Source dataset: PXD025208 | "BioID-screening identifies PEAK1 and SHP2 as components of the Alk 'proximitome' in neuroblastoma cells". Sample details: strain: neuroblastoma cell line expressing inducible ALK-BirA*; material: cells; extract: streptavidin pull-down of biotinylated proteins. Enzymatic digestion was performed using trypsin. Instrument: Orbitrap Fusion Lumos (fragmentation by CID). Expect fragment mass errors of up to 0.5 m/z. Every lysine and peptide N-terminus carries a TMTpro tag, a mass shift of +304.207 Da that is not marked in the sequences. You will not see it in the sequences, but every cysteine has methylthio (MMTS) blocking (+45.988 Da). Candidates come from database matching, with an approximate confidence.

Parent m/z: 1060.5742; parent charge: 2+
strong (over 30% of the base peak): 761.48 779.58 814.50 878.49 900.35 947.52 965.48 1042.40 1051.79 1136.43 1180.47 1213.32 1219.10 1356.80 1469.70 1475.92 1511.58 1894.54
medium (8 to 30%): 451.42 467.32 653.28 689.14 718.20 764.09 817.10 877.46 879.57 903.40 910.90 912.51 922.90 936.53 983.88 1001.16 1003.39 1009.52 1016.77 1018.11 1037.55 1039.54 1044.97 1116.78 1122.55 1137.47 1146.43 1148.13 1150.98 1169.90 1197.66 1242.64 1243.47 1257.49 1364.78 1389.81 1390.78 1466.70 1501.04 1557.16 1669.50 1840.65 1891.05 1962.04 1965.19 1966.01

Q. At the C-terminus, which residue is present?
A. K, that is, lysine.

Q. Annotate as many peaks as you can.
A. 451.42 y1, 814.50 y4, 1242.64 y8, 1469.70 y10, 779.58 b5, 878.49 b6, 965.48 b7, 761.48 b5-H2O, 947.52 b7-H2O, 1051.79 precursor-H2O++, 879.57 b6 isotope

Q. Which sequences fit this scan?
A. GSAMQVSPLMFTDK (0.95)

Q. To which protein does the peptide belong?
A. Lipopolysaccharide-responsive and beige-like anchor protein (LRBA, P50851), residues 2490 to 2503.